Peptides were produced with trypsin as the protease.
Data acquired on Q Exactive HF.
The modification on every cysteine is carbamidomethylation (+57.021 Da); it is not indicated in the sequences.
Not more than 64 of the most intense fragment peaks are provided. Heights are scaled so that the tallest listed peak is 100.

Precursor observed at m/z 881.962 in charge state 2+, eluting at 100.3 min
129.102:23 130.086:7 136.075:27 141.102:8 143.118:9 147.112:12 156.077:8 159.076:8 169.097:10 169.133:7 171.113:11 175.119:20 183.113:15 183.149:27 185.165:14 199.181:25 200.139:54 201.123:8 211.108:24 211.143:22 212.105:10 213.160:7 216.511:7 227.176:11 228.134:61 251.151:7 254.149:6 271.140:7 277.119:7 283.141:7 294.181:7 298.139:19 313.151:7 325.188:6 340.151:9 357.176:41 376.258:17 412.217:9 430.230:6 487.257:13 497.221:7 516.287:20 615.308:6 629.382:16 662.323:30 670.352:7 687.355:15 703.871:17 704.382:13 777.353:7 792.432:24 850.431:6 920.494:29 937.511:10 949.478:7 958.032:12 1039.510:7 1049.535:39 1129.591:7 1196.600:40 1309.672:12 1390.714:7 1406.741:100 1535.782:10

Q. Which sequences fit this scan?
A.
#1 NLEPLFEQYINNLR 0.99

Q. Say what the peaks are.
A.
| m/z | ion |
|---|---|
| 175.12 | y1 |
| 516.29 | y4 |
| 792.43 | y6 |
| 920.49 | y7 |
| 1049.54 | y8 |
| 1196.60 | y9 |
| 1309.67 | y10 |
| 1406.74 | y11 |
| 703.87 | y11^2+ |
| 1535.78 | y12 |
| 228.13 | b2 |
| 357.18 | b3 |
| 211.11 | b2-NH3 |
| 340.15 | b3-NH3 |
| 200.14 | a2 |
| 183.15 | int(PL-CO) |
| 211.14 | int(PL) |
| 277.12 | int(FE) |
| 487.26 | int(EPLF) |
| 615.31 | int(PLFEQ) |
| 136.08 | immonium Y |

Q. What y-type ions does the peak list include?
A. y1, y4, y6, y7, y8, y9, y10, y11 and y12.

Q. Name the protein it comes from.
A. Keratin, type II cytoskeletal 5 (KRT5, P13647), residues 214 to 227; it is shared, with other genes numbering 3.

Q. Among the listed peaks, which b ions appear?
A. b2 and b3.

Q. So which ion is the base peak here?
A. m/z: 1406.741 | Ion: y11 | Description: the last 11 residues (PLFEQYINNLR), charge 1+